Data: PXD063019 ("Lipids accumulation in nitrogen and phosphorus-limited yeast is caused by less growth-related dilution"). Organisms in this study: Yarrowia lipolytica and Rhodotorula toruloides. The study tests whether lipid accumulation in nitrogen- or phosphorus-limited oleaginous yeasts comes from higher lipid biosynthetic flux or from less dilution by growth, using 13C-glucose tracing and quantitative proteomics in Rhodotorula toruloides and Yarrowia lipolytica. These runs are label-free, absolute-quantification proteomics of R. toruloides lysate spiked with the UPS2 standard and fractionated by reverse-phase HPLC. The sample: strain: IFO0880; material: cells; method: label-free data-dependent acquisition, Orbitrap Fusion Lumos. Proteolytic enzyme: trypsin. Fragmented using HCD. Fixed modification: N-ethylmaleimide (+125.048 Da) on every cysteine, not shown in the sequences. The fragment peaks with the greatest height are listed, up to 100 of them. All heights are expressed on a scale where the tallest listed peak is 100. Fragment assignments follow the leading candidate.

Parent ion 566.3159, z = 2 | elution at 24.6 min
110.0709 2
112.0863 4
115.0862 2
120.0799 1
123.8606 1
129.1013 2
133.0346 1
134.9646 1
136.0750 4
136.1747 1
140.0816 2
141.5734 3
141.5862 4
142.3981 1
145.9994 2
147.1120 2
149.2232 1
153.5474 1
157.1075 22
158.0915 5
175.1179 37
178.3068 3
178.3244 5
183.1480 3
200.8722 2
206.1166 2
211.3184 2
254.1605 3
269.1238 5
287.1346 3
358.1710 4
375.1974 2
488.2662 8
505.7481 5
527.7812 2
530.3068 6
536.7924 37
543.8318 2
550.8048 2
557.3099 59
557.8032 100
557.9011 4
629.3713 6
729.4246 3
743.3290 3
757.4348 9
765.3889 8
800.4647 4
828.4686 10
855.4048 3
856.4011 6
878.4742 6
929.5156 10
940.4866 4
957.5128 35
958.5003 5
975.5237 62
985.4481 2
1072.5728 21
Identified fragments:
  112.0863 imm R-NH3
  136.0750 imm Y
  157.1075 y1-H2O
  158.0915 y1-NH3
  175.1179 y1
  254.1605 b2
  287.1346 y2-NH3
  358.1710 y3-NH3
  375.1974 y3
  488.2662 y8++
  530.3068 b4
  557.3099 parent-H2O++
  557.8032 parent-NH3++
  629.3713 b5
  757.4348 b6
  765.3889 y6
  828.4686 b7
  878.4742 y7
  929.5156 a8
  940.4866 b8-NH3
  957.5128 b8
  958.5003 y8-NH3
  975.5237 y8
Possible peptides:
  RPLYVQAER: almost certain, 99%
Molecular formula: C50H82N16O14 | Calculated monoisotopic mass: 1130.6196 Da | Explained intensity: 74% | Bond coverage: 8 of 8 | Order not shown by the fragments: none